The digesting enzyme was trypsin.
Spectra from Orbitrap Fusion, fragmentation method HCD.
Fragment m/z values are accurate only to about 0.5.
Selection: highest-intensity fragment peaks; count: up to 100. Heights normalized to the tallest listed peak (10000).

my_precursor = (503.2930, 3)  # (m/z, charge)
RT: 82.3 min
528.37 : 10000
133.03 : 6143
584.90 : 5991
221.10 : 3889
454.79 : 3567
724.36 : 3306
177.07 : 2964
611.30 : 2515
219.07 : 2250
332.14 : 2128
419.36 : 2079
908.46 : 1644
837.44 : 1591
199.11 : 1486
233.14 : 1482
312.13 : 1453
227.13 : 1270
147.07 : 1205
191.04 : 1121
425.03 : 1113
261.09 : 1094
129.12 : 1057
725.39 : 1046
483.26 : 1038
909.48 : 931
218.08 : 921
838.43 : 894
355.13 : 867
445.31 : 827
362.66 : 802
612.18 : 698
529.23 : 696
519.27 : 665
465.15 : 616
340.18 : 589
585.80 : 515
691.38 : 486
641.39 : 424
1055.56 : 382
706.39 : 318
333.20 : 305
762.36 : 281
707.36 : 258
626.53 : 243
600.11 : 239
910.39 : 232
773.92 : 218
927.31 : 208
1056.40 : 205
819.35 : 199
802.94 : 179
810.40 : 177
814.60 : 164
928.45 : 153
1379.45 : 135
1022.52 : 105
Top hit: (-17.03)-QDIIFAILKQHAK
Assignment confidence: high
Mass error: +0.9 ppm
Explained intensity: 63%
Cleavages seen: 11 of 12
Observed mass: 1506.857 Da
Order not shown by the fragments: Q1-D2
Assignments: 528.37 [y9^2], 584.90 [y10^2], 454.79 [y8^2], 724.36 [y6], 611.30 [y5], 419.36 [y7^2], 908.46 [y8], 837.44 [y7], 199.11 [a2], 312.13 [a3], 227.13 [b2 or b4^2], 147.07 [y1], 129.12 [y1-18], 725.39 [y6 iso1], 483.26 [y4], 909.48 [y8 iso1], 218.08 [y2], 838.43 [y7 iso1], 355.13 [y3], 362.66 [y6^2], 612.18 [y5 iso1], 519.27 [y9-18^2], 465.15 [y4-18], 340.18 [b3], 641.39 [y11^2], 1055.56 [y9], 600.11 [b5], 1056.40 [y9 iso1]